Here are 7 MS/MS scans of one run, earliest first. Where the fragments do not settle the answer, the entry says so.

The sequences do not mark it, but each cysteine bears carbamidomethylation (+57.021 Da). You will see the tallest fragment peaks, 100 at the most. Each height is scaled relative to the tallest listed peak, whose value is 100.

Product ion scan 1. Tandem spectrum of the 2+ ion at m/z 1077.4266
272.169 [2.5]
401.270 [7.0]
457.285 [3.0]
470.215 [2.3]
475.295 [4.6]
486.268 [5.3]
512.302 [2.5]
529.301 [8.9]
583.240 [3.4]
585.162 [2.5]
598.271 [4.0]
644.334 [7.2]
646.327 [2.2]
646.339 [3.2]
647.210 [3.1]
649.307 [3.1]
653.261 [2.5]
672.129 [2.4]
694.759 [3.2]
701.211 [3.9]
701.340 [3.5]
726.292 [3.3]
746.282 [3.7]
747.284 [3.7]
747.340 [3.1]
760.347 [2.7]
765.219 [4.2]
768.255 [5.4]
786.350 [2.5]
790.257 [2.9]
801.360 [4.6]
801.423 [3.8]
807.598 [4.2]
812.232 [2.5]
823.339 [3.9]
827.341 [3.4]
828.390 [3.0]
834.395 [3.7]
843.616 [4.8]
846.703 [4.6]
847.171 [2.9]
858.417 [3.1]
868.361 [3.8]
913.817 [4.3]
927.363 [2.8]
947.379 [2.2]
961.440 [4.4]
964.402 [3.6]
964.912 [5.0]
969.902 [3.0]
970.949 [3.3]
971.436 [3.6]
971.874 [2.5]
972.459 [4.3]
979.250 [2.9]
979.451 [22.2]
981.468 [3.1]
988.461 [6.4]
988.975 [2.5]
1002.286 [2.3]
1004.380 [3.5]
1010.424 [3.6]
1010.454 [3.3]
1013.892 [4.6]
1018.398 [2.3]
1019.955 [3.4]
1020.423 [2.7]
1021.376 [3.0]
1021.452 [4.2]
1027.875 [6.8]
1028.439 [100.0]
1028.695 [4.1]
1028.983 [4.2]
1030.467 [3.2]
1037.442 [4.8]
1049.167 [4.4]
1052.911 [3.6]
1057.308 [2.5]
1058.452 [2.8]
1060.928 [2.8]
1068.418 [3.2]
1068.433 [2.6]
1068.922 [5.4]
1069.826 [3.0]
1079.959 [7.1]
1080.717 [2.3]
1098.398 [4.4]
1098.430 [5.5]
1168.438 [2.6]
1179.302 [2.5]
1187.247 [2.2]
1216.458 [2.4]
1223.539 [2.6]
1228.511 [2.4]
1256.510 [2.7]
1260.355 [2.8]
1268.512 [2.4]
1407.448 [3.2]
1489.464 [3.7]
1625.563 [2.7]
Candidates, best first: {"KS(ph)SSISEEKGDS(ph)DDEKPR": "very low, 35%", "KSS(ph)SISEEKGDS(ph)DDEKPR": "very low, 25%", "KSSS(ph)ISEEKGDS(ph)DDEKPR": "very low, 25%", "KSSSIS(ph)EEKGDS(ph)DDEKPR": "very low, 5%"}
Source protein: Apoptotic chromatin condensation inducer in the nucleus (ACIN1, Q9UKV3)
Fragment ions (top candidate): 1028.439 (precursor-98^2); 529.301 (y4); 644.334 (y5); 1068.922 (precursor-17^2); 964.912 (y17-98^2+i); 1098.398 (y9); 964.402 (y17-98^2); 701.340 (b7-98); 1004.380 (y17-18^2); 583.240 (b5); 828.390 (y7-98); 1625.563 (b14); 1068.433 (precursor-18^2); 272.169 (y2); 653.261 (b6-17); 1228.511 (b11)

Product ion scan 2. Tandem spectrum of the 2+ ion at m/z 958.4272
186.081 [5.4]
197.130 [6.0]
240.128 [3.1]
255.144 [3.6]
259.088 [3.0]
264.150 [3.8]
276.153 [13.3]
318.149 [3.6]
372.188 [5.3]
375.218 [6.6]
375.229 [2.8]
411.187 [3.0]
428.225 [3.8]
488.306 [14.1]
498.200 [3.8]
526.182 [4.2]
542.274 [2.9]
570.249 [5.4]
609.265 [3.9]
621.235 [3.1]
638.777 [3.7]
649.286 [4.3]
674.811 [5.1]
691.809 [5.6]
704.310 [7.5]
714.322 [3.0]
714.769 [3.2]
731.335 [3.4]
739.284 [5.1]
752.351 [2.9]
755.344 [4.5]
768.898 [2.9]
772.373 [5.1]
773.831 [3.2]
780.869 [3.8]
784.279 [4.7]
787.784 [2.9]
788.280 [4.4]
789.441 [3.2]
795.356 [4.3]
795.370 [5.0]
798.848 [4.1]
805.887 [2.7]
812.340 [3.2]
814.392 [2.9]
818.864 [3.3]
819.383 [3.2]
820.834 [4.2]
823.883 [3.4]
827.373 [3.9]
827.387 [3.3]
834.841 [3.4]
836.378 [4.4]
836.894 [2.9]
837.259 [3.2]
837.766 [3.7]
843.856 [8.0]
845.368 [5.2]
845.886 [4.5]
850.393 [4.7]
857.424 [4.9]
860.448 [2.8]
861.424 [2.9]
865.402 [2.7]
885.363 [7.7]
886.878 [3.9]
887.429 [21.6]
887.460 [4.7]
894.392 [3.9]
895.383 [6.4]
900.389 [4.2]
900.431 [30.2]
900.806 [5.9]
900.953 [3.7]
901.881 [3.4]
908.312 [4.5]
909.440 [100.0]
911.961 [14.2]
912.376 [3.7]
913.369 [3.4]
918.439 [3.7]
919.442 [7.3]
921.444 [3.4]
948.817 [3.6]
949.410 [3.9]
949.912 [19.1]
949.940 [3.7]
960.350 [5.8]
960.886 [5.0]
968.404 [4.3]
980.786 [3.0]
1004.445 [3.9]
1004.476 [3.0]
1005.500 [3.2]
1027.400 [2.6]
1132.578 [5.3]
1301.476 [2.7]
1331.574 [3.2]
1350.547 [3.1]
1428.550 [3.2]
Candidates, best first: {"KTS(ph)EEEKNGSEELVEK": "medium, 75%", "KT(ph)SEEEKNGSEELVEK": "very low, 20%"}
Source protein: Integrin-linked kinase-associated serine/threonine phosphatase 2C (ILKAP, Q9H0C8)
Fragment ions (top candidate): 909.440 (precursor-98^2); 949.912 (precursor-17^2); 488.306 (y4); 276.153 (y2); 843.856 (y14^2); 885.363 (b15^2); 1132.578 (y10); 372.188 (int(EKN)); 784.279 (b6); 836.378 (b15-98^2); 526.182 (b4); 949.410 (precursor-18^2); 894.392 (y15^2); 912.376 (b7); 834.841 (y14-18^2); 714.769 (b12^2); 812.340 (b14-17^2); 1428.550 (b12); 1004.476 (y9); 814.392 (b7-98); 375.229 (y3)

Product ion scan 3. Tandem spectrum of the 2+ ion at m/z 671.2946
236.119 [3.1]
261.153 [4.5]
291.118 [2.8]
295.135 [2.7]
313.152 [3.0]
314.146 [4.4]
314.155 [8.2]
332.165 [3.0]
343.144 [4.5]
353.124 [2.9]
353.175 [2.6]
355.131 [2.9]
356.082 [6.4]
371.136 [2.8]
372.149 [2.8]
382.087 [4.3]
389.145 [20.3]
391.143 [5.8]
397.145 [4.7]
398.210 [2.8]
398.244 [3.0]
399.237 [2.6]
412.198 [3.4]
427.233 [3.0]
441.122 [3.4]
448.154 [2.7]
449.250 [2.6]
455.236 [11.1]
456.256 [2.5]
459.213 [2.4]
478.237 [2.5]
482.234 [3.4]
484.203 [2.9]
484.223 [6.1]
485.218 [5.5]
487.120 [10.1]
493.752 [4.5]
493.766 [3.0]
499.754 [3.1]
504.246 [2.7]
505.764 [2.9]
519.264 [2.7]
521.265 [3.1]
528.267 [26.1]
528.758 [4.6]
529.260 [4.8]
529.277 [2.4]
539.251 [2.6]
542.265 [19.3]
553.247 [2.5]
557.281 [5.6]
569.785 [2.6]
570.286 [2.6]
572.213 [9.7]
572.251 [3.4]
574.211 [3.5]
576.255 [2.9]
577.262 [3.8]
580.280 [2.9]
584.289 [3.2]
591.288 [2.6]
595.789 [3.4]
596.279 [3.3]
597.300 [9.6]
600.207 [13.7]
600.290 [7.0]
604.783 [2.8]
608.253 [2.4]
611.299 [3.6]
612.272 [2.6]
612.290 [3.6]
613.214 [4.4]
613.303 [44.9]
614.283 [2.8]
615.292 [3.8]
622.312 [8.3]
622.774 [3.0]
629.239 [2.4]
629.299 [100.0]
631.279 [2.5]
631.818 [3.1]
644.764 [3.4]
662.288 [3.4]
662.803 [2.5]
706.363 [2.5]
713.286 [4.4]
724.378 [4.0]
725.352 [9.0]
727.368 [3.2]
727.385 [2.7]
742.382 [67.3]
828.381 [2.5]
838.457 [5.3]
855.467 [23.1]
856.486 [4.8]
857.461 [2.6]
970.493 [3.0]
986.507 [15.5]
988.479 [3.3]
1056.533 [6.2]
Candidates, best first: {"STS(ph)MLISSGHNK": "fairly high, 95%"}
Modified residues: phosphorylation on S3
Calculated monoisotopic mass: 1340.5796 Da
Source protein: DmX-like protein 1 (DMXL1, Q9Y485)
Fragment ions: 629.299 (y6); 742.382 (y7); 528.267 (y10-98^2); 855.467 (y8); 389.145 (b4-98); 542.265 (y5); 986.507 (y9); 600.207 (b5); 455.236 (y4); 487.120 (b4); 572.213 (a5); 725.352 (y7-17); 622.312 (precursor-98^2); 356.082 (b3); 838.457 (y8-17); 261.153 (y2); 493.752 (y9^2); 713.286 (b6); 724.378 (y7-18); 577.262 (y10^2); 611.299 (y6-18); 662.288 (precursor-18^2); 398.210 (y3); 612.272 (y6-17)

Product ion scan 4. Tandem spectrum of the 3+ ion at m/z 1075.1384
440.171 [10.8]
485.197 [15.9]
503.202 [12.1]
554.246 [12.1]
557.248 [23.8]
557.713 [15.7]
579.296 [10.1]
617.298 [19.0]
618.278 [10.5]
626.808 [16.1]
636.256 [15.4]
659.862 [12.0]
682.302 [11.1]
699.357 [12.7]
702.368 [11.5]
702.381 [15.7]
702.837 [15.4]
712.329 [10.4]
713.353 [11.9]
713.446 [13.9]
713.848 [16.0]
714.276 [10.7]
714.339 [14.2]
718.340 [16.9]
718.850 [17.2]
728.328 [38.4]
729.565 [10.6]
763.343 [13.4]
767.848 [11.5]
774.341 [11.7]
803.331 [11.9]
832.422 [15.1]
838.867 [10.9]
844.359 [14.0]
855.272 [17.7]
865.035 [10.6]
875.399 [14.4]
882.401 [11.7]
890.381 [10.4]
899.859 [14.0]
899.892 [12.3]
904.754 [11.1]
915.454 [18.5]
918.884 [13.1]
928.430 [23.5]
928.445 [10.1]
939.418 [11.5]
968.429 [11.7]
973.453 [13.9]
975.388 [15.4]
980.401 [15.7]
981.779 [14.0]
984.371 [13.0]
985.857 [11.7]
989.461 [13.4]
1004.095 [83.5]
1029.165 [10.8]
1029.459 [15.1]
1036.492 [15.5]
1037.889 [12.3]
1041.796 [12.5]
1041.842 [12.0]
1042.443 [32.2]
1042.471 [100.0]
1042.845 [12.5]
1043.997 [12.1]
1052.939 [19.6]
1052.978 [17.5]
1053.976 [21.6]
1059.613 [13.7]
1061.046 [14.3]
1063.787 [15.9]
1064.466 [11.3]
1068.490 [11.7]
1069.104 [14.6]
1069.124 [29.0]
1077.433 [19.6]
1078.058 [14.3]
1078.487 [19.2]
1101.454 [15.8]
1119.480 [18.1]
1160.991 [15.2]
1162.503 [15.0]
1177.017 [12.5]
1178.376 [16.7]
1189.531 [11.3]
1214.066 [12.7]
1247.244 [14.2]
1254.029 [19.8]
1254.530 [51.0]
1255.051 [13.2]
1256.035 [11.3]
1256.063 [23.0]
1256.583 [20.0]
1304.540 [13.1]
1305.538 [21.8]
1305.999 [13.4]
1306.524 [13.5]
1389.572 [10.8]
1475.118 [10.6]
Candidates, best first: {"VDNSSLTGESEPQTRS(ph)PECTHESPLETR": "medium, 70%", "VDNSSLTGESEPQTRSPECT(ph)HESPLETR": "very low, 10%", "VDNSSLTGESEPQTRSPECTHES(ph)PLETR": "very low, 5%", "something unlisted": "very low, 15%"}
Source protein: Potassium-transporting ATPase alpha chain 1 (ATP4A, P20648)
Fragment ions (top candidate): 1042.471 (precursor-98^3); 1254.530 (y21^2+i); 728.328 (y12^2); 1069.124 (precursor-18^3); 1254.029 (y21^2); 1119.480 (b11); 1052.978 (y17^2); 485.197 (b5-18); 1101.454 (b11-18); 702.381 (y6); 1160.991 (y19^2); 1304.540 (y22^2); 503.202 (b5); 803.331 (y13-17^2); 1068.490 (y18-98^2); 1256.035 (b23-98^2)

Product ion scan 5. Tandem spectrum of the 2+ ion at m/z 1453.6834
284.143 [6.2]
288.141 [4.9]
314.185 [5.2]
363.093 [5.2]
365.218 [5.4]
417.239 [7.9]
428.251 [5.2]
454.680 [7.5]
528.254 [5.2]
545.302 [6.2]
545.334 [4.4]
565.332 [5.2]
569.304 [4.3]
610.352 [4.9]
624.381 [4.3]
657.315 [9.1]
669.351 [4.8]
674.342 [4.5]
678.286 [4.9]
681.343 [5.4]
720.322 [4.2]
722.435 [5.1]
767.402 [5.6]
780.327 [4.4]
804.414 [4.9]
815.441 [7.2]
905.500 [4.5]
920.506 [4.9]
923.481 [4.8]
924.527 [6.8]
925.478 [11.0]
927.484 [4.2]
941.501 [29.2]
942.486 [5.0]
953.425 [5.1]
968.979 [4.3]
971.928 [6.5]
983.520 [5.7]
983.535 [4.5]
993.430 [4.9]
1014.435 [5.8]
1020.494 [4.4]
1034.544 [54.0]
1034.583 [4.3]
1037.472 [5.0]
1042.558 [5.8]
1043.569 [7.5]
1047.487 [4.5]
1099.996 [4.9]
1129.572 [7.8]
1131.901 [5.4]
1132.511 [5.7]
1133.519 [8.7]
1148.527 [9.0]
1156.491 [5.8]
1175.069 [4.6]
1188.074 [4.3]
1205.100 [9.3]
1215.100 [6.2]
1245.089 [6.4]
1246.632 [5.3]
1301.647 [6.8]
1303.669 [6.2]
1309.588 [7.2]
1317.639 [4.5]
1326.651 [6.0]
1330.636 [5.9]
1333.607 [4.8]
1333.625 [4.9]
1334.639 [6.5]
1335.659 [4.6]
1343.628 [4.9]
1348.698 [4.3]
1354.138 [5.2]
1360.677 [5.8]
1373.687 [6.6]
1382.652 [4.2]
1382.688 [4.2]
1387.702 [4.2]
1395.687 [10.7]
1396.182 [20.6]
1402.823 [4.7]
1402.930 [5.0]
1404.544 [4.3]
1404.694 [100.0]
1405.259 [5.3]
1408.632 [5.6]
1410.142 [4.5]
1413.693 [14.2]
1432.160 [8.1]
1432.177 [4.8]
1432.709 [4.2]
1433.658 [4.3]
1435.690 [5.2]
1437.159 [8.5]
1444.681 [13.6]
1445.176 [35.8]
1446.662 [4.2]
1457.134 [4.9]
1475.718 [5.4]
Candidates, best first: {"MAPTPIPTRS(ph)PSDSSTASTPVAEQIER": "medium, 70%", "MAPT(ph)PIPTRSPSDSSTASTPVAEQIER": "very low, 15%", "MAPTPIPT(ph)RSPSDSSTASTPVAEQIER": "very low, 5%"}
Source protein: Drebrin (DBN1, Q16643)
Fragment ions (top candidate): 1404.694 (precursor-98^2); 1034.544 (b10-98); 1445.176 (precursor-17^2); 941.501 (y8); 1444.681 (precursor-18^2); 657.315 (y5-17); 1148.527 (y21^2); 417.239 (y3); 1129.572 (y10); 1043.569 (y9+i); 1301.647 (y12); 1334.639 (b13-98+i); 1245.089 (y23-17^2); 545.302 (y4); 1303.669 (y25-98^2); 1042.558 (y9); 1132.511 (b10); 1475.718 (y14); 1099.996 (y20^2); 1343.628 (y25-18^2); 1333.625 (b13-98); 923.481 (y8-18); 674.342 (y5); 1317.639 (b26-98^2)

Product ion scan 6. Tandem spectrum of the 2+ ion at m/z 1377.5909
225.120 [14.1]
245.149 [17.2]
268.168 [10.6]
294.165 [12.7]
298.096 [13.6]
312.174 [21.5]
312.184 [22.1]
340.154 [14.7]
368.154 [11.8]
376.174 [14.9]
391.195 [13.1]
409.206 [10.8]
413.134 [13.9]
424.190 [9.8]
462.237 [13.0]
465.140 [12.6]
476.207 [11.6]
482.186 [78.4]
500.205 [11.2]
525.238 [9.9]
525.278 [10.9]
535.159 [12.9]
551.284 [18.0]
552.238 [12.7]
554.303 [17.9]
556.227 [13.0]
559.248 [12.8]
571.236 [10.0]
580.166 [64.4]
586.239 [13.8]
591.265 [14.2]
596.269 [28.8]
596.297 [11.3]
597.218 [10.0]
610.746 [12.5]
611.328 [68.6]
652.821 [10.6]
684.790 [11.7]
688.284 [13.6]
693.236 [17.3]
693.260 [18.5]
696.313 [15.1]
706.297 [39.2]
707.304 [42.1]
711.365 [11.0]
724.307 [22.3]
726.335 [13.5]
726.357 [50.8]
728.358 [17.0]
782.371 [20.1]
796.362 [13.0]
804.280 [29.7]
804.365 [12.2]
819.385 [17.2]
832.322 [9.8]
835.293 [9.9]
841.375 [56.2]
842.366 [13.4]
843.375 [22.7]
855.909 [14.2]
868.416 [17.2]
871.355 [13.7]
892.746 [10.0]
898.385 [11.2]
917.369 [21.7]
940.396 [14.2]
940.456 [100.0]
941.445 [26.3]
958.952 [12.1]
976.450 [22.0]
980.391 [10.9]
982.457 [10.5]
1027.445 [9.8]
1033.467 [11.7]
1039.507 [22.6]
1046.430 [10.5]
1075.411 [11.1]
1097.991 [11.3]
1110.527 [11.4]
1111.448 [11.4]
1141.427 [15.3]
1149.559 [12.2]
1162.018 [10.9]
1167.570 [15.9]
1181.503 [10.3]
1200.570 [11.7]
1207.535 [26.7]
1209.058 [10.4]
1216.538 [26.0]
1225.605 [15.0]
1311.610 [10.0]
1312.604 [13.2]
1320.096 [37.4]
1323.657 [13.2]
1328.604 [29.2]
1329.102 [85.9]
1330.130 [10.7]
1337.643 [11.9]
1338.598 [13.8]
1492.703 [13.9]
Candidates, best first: {"(pyro)-QIPS(ph)AEDLETDGGGPGQVVDDGLEHR": "high, 98%"}
Modified residues: cyclisation to pyroglutamate on the N-terminus and phosphorylation on S4
Calculated monoisotopic mass: 2753.1818 Da
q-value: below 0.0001
Source protein: Histone deacetylase 7 (HDAC7, Q8WUI4)
Fragment ions: 940.456 (y8); 1329.102 (precursor-98^2+i); 611.328 (y5); 580.166 (int(PS(ph)AED)); 841.375 (y7); 726.357 (y6); 706.297 (b7-98); 804.280 (b7); 1328.604 (precursor-98^2); 1216.538 (y24-98^2); 1039.507 (y9); 917.369 (b8); 312.174 (y2); 554.303 (y4); 819.385 (b8-98); 1167.570 (y10); 225.120 (b2); 1492.703 (y15); 391.195 (b4-98); 462.237 (b5-98); 294.165 (y2-18); 804.365 (y16^2); 1149.559 (y10-18); 1033.467 (y20^2); 596.297 (int(PGQVVD)); 1097.991 (y21^2); 424.190 (y3-17)

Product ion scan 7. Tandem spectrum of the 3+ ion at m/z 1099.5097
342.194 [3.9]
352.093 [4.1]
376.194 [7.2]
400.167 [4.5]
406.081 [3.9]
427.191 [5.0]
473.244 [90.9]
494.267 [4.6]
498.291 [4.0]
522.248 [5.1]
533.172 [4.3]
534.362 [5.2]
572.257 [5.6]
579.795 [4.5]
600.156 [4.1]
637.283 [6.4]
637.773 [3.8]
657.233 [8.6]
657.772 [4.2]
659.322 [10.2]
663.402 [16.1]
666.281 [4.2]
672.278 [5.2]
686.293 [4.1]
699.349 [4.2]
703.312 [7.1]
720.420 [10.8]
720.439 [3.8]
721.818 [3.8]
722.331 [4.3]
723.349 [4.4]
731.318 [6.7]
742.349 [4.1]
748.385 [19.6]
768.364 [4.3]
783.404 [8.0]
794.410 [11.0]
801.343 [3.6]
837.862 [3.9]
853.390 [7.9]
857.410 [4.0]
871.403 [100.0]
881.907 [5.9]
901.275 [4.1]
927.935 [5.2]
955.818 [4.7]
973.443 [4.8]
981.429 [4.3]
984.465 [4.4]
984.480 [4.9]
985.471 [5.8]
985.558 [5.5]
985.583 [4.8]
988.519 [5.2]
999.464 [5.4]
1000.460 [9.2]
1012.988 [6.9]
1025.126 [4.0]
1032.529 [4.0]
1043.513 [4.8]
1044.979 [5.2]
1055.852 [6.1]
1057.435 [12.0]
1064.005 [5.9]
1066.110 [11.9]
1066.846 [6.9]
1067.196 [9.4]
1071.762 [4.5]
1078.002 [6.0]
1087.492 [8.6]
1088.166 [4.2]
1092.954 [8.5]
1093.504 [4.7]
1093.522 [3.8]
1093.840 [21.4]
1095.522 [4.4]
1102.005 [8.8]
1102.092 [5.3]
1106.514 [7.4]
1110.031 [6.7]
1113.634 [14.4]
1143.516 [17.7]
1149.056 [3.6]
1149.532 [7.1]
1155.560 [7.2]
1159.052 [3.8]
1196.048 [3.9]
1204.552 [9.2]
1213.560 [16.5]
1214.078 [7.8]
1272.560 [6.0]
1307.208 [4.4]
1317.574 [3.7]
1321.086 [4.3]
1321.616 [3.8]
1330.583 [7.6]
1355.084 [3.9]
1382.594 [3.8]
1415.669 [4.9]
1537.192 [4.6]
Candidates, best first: {"ILPPLEGPPAQAS(ph)PSSTMLGEGSQPDWPGGSR": "medium, 80%", "something unlisted": "very low, 20%"}
Fragment ions: 871.403 (y8); 473.244 (y5); 1093.840 (precursor-17^3); 1143.516 (y11); 663.402 (b6); 1113.634 (b11); 720.420 (b7); 659.322 (y6); 853.390 (y8-18); 376.194 (y4); 1066.846 (precursor-98^3); 1272.560 (y12); 572.257 (y11^2); 999.464 (y9); 534.362 (b5); 985.583 (b10); 973.443 (y19^2); 1093.504 (precursor-18^3); 1317.574 (y26^2)

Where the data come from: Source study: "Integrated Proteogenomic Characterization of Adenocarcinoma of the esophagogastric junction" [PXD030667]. The biological material was derived from Homo sapiens. Digested with trypsin. Mass spectrometer: autoflex.